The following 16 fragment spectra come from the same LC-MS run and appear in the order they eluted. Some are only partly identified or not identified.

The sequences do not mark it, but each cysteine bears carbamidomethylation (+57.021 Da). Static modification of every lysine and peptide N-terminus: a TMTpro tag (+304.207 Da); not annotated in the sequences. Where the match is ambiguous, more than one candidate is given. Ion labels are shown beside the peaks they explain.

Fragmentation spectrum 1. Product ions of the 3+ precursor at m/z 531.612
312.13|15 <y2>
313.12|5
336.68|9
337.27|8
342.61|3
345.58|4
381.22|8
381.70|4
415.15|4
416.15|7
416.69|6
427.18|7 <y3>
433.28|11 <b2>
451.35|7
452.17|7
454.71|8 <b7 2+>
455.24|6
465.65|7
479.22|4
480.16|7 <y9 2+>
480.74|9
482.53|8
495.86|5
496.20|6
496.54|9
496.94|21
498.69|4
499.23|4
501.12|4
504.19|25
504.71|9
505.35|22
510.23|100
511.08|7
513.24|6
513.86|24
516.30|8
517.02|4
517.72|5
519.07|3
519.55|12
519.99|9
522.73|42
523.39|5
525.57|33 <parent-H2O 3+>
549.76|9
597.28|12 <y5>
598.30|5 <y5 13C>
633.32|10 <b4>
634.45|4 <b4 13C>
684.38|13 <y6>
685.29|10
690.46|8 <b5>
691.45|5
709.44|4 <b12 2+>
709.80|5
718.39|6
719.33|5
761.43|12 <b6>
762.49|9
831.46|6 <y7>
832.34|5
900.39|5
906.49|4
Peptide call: GAVTGAM[Oxidation]SGIDHR selected as M+1 0.90

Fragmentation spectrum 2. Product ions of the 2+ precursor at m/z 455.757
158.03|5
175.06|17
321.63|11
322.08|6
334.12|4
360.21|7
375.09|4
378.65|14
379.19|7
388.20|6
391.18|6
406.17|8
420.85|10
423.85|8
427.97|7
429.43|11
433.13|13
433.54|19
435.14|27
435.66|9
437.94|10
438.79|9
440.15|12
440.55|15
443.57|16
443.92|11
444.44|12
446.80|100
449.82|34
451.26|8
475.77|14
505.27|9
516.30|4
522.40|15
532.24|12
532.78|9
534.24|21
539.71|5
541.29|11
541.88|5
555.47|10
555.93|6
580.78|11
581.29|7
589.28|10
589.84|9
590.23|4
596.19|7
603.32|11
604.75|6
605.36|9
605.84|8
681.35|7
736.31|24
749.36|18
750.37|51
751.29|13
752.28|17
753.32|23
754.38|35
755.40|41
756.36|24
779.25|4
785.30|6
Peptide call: not identified

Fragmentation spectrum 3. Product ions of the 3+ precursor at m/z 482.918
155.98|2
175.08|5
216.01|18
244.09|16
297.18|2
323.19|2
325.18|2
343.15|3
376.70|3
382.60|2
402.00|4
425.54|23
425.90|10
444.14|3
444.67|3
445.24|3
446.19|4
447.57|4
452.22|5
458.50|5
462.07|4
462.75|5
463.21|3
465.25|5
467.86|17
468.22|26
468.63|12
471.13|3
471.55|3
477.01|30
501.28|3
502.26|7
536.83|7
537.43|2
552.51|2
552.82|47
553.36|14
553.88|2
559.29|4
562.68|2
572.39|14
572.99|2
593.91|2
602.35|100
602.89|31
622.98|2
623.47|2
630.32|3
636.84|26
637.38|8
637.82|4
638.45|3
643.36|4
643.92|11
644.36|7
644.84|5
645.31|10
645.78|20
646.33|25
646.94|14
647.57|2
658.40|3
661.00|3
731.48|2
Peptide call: none found

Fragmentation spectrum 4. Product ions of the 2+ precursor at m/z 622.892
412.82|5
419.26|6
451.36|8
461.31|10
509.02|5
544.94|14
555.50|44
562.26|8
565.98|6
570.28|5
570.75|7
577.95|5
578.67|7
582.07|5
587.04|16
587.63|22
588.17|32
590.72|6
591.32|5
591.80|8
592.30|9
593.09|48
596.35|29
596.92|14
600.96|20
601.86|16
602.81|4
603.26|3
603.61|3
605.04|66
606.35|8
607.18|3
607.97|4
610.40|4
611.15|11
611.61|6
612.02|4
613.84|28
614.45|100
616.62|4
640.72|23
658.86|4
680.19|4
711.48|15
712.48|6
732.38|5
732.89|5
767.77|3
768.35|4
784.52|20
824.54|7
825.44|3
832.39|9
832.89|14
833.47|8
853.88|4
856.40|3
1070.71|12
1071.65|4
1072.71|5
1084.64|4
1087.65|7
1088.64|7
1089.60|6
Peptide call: none found

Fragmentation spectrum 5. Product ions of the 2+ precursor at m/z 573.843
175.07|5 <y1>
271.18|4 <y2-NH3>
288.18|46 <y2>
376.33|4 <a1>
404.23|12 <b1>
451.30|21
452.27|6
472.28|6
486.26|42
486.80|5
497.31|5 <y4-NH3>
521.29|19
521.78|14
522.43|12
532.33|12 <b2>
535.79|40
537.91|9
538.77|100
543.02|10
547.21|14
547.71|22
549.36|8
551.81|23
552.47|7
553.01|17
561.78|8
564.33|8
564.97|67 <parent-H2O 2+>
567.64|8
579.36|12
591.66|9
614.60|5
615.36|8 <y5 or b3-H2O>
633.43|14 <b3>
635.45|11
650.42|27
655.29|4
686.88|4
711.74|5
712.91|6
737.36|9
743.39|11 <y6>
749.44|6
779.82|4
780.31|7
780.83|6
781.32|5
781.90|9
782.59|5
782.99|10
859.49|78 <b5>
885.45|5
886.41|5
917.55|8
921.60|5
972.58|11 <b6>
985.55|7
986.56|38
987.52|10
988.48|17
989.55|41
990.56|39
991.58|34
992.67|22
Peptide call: VQTPELR 0.55; or other 0.45

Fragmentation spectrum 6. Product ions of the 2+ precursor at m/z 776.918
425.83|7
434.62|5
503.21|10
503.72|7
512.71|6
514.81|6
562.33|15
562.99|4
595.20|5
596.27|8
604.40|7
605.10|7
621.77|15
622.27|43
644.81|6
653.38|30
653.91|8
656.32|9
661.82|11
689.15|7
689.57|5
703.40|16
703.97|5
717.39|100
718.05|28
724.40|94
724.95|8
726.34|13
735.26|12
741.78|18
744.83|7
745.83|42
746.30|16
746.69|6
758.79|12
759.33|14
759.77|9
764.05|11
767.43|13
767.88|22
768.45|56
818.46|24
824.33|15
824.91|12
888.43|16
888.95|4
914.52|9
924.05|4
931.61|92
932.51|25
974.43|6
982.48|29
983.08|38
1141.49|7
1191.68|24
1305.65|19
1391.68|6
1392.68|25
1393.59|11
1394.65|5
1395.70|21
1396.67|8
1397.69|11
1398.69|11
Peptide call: not identified

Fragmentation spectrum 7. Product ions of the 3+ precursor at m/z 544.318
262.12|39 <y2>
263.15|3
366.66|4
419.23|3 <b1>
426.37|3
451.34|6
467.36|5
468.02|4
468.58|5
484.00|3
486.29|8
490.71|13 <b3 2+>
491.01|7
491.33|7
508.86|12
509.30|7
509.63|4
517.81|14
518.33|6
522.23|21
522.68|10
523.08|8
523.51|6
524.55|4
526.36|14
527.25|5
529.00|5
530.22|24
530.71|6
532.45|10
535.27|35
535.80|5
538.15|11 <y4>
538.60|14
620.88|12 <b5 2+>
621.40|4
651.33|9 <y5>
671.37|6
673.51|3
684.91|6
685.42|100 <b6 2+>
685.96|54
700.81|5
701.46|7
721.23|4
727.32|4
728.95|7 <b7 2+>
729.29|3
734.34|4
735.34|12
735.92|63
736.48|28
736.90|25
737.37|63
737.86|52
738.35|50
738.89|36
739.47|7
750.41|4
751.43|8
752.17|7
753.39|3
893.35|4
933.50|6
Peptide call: NKELFESR 0.90
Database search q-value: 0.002 | Source protein: Isoleucine--tRNA ligase (ileS, A0A291Q6K4)

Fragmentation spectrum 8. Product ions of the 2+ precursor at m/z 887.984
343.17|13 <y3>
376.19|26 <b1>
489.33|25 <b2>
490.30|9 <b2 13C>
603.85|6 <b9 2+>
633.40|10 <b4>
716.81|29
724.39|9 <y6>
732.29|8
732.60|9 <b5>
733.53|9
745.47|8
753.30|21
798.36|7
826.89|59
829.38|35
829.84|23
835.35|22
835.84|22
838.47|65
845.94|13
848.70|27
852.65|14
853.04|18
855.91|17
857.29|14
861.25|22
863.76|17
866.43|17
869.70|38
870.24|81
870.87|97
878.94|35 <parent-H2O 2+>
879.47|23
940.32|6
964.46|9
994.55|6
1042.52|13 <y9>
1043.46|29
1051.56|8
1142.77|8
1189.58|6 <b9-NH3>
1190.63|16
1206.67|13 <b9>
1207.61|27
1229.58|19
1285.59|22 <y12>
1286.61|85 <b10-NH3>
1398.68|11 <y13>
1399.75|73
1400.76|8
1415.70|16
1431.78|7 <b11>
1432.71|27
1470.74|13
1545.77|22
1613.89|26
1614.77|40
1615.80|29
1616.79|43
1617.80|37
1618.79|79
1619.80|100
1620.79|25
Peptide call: ALGSVCASRPQPQV selected as M+1 0.45; or ALGADHADFRLER 0.10; or other 0.45

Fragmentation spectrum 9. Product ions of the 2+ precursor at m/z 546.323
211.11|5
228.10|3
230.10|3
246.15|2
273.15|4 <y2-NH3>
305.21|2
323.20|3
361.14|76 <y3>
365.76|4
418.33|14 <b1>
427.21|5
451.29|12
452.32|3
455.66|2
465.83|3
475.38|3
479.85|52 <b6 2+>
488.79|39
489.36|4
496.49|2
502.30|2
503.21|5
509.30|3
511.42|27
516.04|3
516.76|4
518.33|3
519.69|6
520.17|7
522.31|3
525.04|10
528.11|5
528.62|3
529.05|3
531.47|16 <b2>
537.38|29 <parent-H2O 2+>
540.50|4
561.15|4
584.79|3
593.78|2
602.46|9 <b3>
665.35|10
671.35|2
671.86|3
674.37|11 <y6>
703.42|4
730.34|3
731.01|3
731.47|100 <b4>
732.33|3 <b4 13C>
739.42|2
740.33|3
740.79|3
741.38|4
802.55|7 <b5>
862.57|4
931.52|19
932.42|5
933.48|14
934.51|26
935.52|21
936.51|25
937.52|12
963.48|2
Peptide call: LLAEARD 0.80; or other 0.20

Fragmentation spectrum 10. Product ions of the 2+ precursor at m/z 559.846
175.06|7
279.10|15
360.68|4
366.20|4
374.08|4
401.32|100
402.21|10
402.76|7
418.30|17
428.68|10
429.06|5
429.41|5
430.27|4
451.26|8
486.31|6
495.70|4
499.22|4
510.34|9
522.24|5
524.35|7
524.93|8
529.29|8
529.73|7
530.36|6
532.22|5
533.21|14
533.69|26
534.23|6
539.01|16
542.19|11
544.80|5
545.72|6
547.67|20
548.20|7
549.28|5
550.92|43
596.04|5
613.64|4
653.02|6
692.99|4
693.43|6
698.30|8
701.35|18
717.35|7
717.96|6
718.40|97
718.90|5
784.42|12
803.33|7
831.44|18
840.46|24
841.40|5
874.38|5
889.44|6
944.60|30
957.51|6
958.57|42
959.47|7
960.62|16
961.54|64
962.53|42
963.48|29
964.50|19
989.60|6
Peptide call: unassigned

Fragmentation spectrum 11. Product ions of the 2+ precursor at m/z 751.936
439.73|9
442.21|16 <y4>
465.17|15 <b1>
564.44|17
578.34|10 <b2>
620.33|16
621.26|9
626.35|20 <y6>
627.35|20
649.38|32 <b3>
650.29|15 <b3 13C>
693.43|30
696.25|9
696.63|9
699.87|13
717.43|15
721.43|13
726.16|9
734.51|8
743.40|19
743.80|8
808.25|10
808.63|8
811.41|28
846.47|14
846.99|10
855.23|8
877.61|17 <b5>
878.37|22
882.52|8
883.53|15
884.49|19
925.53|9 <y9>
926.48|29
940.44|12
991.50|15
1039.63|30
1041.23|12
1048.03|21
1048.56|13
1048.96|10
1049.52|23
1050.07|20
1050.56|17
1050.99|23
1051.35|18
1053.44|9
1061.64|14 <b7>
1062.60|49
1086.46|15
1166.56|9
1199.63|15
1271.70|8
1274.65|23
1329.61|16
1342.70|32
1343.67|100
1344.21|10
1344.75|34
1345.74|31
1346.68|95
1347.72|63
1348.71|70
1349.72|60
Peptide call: CLAVELAPAVR 0.30; or other 0.70

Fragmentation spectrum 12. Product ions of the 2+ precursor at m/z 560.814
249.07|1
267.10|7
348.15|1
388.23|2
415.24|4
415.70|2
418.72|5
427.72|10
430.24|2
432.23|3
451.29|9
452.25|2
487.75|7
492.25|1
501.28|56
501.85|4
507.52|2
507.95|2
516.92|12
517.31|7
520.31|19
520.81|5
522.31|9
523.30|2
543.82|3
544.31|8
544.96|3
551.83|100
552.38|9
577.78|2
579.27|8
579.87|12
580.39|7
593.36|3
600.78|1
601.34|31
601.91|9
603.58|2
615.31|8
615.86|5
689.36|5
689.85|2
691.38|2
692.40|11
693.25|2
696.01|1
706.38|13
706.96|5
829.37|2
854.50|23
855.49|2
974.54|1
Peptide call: no peptide assigned

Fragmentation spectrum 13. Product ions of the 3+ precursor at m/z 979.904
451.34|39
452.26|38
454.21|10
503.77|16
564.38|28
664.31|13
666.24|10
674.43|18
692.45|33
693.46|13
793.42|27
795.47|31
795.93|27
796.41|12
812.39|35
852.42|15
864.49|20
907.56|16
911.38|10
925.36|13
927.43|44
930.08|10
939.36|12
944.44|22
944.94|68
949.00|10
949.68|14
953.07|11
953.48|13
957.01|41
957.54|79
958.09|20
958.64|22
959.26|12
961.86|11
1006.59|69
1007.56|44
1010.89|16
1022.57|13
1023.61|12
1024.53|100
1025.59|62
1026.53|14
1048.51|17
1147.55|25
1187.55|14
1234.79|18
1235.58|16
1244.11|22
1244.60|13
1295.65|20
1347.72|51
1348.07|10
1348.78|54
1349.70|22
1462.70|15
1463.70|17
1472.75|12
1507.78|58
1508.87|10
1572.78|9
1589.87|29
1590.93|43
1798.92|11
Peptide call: no confident match

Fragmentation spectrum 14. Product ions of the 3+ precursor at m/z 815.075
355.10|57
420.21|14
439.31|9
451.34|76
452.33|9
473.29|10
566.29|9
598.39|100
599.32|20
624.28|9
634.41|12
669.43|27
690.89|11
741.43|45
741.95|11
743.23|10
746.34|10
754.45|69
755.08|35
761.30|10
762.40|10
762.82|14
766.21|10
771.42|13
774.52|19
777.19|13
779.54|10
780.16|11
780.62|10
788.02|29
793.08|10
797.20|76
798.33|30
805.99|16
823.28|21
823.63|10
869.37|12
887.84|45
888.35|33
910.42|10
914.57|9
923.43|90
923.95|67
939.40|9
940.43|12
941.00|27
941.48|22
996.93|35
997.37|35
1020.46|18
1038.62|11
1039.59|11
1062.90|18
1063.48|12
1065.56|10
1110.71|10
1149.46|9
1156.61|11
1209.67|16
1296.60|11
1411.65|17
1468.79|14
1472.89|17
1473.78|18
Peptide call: unknown

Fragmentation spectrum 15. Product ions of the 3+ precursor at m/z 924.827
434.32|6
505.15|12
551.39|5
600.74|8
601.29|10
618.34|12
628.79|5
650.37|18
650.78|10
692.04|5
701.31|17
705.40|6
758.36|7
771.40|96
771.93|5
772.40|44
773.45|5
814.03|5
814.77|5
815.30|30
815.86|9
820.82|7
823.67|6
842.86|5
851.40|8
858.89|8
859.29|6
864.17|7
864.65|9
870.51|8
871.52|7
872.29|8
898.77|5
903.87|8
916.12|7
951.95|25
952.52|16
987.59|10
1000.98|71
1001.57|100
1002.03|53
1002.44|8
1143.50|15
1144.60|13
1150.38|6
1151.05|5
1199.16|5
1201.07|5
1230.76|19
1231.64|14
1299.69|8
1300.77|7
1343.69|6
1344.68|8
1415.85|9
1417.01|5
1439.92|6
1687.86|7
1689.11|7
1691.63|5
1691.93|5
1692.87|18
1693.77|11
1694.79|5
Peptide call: none found

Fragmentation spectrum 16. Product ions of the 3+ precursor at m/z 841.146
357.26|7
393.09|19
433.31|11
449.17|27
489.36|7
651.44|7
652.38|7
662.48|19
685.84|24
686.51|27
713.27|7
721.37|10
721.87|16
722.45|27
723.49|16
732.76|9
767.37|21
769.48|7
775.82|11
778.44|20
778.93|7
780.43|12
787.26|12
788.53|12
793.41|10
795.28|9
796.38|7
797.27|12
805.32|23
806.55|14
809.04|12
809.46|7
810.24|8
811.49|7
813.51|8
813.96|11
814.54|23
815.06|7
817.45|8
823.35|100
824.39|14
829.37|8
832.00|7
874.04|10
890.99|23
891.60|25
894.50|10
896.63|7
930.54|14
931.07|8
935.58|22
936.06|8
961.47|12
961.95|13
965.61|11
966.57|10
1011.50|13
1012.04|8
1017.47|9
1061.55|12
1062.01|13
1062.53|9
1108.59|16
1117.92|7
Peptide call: unknown

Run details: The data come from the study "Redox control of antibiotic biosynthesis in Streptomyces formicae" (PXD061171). Material from Streptomyces formicae was analysed. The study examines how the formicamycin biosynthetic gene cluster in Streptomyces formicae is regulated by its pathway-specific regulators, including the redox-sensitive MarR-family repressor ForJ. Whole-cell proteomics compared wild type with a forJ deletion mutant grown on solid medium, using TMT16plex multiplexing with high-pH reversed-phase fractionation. Experimental condition: material: whole-cell biomass; medium: SFM agar; time: 5 days growth. Proteolysis: trypsin. Which instrument and fragmentation? Orbitrap Eclipse and CID. Fragment m/z values are accurate only to about 0.5.